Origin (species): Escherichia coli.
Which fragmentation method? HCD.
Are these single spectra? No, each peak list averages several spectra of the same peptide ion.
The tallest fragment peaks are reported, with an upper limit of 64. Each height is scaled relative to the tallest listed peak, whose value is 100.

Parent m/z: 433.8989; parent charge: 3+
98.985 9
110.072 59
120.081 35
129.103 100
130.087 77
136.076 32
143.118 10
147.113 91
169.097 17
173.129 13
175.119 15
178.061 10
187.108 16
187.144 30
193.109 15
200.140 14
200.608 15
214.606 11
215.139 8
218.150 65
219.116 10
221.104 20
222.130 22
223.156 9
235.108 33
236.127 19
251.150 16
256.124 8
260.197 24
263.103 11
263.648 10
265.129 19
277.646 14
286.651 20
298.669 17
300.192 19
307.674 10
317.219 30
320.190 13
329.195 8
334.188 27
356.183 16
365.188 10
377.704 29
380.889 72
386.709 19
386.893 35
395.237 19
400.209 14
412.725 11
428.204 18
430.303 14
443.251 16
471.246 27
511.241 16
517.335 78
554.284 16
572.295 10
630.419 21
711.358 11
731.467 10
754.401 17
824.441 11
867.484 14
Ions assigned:
mz,ion
110.07,H immonium
129.10,y1-H2O+
130.09,y1-NH3+
147.11,y1+
200.14,y2-H2O+
218.15,y2+
300.19,y3-NH3+
317.22,y3+
430.30,y4+
517.34,y5+
630.42,y6+
731.47,y7+
Peptide call: TH[Phospho]LHTLSLVAK
Confidence: near certain
Modifications: phosphorylation on H2
Molecular formula: C55H95N16O18P
Calculated mass: 1298.6748 Da
Protein: Nitrogen regulatory protein (ptsN, P69829)
Location: 119-129
Organism: Escherichia coli
Residues the ladder does not order: T1-H4